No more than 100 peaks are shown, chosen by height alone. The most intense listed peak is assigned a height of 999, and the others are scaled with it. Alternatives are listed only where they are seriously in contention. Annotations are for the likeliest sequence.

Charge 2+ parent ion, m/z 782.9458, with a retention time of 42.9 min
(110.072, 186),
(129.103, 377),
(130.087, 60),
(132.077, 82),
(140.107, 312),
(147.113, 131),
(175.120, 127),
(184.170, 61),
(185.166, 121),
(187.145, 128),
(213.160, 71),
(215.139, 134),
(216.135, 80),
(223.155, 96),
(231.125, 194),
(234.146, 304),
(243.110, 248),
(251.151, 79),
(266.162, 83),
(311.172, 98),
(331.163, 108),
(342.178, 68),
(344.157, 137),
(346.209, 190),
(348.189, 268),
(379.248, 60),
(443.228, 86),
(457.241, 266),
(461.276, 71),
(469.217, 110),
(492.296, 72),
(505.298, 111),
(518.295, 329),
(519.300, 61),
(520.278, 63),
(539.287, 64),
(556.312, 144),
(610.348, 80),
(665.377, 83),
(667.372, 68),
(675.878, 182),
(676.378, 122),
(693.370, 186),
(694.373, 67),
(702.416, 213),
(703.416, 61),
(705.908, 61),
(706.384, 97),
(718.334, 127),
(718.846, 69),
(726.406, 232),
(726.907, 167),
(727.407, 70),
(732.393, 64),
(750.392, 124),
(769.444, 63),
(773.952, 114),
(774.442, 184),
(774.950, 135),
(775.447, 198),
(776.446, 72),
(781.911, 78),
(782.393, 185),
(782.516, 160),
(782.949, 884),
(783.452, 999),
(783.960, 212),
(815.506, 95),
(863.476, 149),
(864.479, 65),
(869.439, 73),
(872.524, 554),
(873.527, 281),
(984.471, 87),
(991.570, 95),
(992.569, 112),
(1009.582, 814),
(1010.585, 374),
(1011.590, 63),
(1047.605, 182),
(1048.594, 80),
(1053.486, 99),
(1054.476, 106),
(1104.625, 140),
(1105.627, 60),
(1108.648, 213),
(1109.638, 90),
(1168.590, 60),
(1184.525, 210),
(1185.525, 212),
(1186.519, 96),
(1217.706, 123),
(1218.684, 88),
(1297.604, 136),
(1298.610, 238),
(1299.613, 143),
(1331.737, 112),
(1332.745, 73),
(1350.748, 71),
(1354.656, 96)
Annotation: y1 +K 147.11, y2 +S 234.15, y3 +N 348.19, y4 +L 461.28, y5 +G 518.30, y6 +K(prop) 702.42, y7 +L 815.51, y8 +G 872.52, y9 +H 1009.58, y9²⁺ 505.30, y10 +V 1108.65, y12 +NQ 1350.75, y12²⁺ 675.88, y13²⁺ +T 726.41, b2 +IT 215.14, b4 +NQ 457.24, b5 +V 556.31, b6 +H 693.37, b7 +G 750.39, b8 +L 863.48, b9 +K(prop) 1047.61, b10 +G 1104.63, b11 +L 1217.71, b12 +N 1331.74, y1-H2O 129.10, y1-NH3 130.09, y2-H2O 216.14, y3-NH3 331.16, y9-H2O 991.57, y9-NH3 992.57, y11-H2O 1218.68, y11-NH3²⁺ 610.35, y12-NH3²⁺ 667.37, b3-H2O 311.17, b5-NH3 539.29, a2 187.15, a6 665.38, p-H2O²⁺ 773.95, p-NH3²⁺ 774.44, p²⁺ 782.95, internal-NQ 243.11, internal-NQV 342.18, internal-TNQ 344.16, internal-TNQV 443.23, internal-HGLK(prop) 492.30, imm. H 110.07, y5 13C 519.30, y12²⁺ 13C 676.38, b6 13C 694.37, y6 13C 703.42, y13²⁺ 13C 726.91, y13²⁺ 13C2 727.41, p-NH3²⁺ 13C 774.95, p-NH3²⁺ 13C2 775.45, p²⁺ 13C 783.45, p²⁺ 13C2 783.96, b8 13C 864.48, y8 13C 873.53, y9 13C 1010.59, y9 13C2 1011.59, b10 13C 1105.63, b12 13C 1332.75
Call: ITNQVHGLK(prop)GLNSK
Conf.: high, 90%
PTMs: propionylation on K9
Elemental formula: C68H117N21O21
Calculated monoisotopic mass: 1563.8733 Da
Intensity explained: 73%
Bonds covered: 12 of 13
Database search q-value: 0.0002
Neutral mass: 1563.877 Da
Order not shown by the fragments: N3-Q4

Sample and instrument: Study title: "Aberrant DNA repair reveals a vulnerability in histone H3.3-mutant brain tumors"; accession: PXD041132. Source organism: Homo sapiens. Sample conditions: strain: U2OS; material: cells (histone gel bands from total extract). Digestion of the proteins employed trypsin. Instrument: Q Exactive HF, HCD.